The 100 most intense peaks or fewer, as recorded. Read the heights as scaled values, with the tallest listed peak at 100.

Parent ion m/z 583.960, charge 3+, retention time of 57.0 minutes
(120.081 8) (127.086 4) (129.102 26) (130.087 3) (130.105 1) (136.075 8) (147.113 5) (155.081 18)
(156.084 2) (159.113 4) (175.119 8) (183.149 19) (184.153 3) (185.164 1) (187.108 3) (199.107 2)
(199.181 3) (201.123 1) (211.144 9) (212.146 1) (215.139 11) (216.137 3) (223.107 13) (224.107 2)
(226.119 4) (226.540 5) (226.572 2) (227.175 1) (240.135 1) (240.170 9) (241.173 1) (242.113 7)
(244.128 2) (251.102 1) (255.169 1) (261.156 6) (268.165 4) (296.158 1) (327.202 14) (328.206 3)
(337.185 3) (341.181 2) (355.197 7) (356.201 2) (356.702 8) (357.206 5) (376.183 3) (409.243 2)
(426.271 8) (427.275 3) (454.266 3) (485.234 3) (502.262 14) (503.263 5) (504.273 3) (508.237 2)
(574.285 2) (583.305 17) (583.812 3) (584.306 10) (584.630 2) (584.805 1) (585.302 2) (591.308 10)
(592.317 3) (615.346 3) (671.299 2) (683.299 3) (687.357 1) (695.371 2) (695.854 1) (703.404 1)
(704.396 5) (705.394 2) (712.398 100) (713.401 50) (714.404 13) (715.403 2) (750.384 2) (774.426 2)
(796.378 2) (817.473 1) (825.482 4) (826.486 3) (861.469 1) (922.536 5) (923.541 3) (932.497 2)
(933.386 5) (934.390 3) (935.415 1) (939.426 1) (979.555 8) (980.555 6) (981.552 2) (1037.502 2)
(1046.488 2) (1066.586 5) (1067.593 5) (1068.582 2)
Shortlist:
1. SYKEYFDLISKDNK (high, 99%)
Mods: none | Molecular formula: C80H120N18O26 | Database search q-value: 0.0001 | From protein: protein-glutamate O-methyltransferase (Ferpe_1382, H9UD63) | Protein positions: 68-81 | Neutral mass: 1748.858 Da | Order not shown by the fragments: S1-Y2, K3-E4
Assignments:
  120.081 imm(F)
  129.102 y1-H2O+
  130.087 y1-NH3+
  130.105 y1-H2O+ M+1
  136.075 imm(Y)
  147.113 y1+
  223.107 a2+
  244.128 y2-NH3+
  251.102 b2+
  261.156 y2+
  296.158 y5++
  376.183 y3+
  409.243 y7++
  504.273 y4+
  508.237 b4+
  574.285 y5-NH3+
  591.308 y5+
  592.317 y5+ M+1
  671.299 b5+
  687.357 y6-NH3+
  704.396 y6+
  705.394 y6+ M+1
  750.384 y12++
  817.473 y7+
  932.497 y8+
  933.386 b7+
  934.390 b7+ M+1
  1046.488 b8+
Likely also present: VSGPIPLPTER/2 at m/z 583.33, with y1+ 175.119, b2+ 187.108, b4+ 341.181, b5+ 454.266, y4+ 502.262, y5+ 615.346, y6+ 712.398, y7+ 825.482, y8+ 922.536, y9+ 979.555, y10+ 1066.586

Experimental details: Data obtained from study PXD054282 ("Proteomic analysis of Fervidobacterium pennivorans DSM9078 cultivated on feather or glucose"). The sample originates from Fervidobacterium pennivorans DSM 9078. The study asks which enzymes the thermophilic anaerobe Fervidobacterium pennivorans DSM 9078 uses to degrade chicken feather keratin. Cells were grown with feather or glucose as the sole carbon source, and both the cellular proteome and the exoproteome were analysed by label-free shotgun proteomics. The sample: strain: DSM 9078; genome: CP003260. Proteolysis was carried out with trypsin. Tandem mass spectra were obtained on Orbitrap Exploris 480.